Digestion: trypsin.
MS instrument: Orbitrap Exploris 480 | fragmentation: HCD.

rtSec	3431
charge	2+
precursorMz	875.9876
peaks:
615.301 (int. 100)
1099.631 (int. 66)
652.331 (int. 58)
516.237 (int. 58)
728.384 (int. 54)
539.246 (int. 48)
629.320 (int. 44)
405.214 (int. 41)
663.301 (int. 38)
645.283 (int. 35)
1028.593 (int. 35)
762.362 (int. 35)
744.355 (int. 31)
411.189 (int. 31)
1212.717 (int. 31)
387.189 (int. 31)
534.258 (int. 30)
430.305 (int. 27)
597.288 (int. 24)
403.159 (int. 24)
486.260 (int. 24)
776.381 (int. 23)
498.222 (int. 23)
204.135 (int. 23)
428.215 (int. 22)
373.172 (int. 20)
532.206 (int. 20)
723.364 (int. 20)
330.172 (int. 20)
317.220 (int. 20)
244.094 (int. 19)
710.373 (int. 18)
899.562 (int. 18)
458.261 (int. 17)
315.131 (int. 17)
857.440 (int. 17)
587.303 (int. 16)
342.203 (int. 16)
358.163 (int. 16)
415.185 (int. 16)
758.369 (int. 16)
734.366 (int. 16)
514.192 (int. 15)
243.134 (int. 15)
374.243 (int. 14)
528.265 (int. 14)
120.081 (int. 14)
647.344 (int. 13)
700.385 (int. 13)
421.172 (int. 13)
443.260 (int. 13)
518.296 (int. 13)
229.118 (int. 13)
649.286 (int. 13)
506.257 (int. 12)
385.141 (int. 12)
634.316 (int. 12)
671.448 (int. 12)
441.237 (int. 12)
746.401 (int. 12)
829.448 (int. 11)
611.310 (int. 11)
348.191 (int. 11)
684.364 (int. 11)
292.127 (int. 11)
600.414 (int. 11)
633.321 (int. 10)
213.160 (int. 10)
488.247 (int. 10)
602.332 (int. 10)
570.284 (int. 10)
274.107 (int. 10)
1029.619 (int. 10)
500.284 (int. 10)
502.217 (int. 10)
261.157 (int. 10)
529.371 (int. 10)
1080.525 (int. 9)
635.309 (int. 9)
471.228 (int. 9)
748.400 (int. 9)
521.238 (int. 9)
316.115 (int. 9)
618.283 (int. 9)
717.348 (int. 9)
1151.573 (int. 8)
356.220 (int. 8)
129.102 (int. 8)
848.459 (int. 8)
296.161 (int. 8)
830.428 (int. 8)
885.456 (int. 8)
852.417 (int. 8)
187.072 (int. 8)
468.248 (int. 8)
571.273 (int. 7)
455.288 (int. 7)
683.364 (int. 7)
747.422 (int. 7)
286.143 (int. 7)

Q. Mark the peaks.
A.
ion	m/z
y2	204.14
y3	317.22
y4	430.31
y5	529.37
y6	600.41
y7	671.45
y9	899.56
y10	1028.59
y11	1099.63
y12	1212.72
b3	296.16
b4	411.19
b5	539.25
b6	652.33
b7	723.36
b8	852.42
b10	1080.53
b11	1151.57
y1-H2O	129.10
b5-H2O	521.24
b6-H2O	634.32
b6-NH3	635.31
int(ADQ)	315.13
int(EEV)	358.16
int(LADQ)	428.22

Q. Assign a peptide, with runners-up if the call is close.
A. (-17.03)-QLADQLAEEVAAVIIGK [0.99]

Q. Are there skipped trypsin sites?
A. None.